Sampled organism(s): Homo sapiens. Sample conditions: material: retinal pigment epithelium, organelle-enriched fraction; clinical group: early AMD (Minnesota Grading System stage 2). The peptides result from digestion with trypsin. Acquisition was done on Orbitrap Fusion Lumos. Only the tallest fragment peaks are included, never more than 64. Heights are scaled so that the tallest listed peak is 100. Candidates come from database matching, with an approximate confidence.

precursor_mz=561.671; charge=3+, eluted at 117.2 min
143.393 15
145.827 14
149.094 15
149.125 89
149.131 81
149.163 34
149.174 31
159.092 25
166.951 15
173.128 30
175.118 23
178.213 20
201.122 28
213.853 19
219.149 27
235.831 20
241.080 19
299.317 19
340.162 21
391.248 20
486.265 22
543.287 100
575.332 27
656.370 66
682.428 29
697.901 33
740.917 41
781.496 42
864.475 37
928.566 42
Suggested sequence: LMKPLVVFVLGGPGAGK, 90%
PTMs: none | Molecular formula: C80H135N19O18S | Monoisotopic mass: 1681.9953 Da | Explained intensity: 32% | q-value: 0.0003 | From protein: Isoform 3 of UMP-CMP kinase (CMPK1, P30085-3) | Residues: 32-48 | Taxon: Homo sapiens | Neutral mass: 1681.991 Da
Assignments: 486.265 y6; 543.287 y7; 656.370 y8; 682.428 b6; 781.496 b7; 391.248 b7²⁺; 928.566 b8